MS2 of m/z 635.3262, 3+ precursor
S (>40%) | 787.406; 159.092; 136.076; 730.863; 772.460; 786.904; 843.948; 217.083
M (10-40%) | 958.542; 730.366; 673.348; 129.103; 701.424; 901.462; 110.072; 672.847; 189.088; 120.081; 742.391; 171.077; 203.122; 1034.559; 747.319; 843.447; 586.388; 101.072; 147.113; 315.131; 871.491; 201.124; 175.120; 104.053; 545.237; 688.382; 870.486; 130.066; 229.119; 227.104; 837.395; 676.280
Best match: MVNEAMAAQWADVNIIK - 0.99
Mass error: +12.4 ppm
Explained intensity: 32%
Bond coverage: 8 of 16
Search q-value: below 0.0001
From protein: DUF2193 domain-containing protein (MMP0961, Q6LYM9)
Position in protein: 8-24
Neutral mass: 1902.957 Da
What each peak is: 159.092 = immonium W | 772.460 = y7 | 958.542 = y8 | 129.103 = y1-H2O | 701.424 = y6 | 203.122 = a2 | 747.319 = b7 | 586.388 = y5 | 101.072 = immonium Q | 147.113 = y1 | 315.131 = int NEA | 104.053 = immonium M | 545.237 = b5 | 676.280 = b6

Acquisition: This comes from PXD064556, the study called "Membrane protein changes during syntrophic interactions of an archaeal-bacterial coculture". The study covers Nitratidesulfovibrio vulgaris str. Hildenborough and Methanococcus maripaludis S2. Experimental condition: material: whole cells; medium: CCMA medium, anaerobic, 37 °C; time: stationary phase. For digestion, trypsin was used. Instrument = Orbitrap Exploris 480; fragmentation = HCD.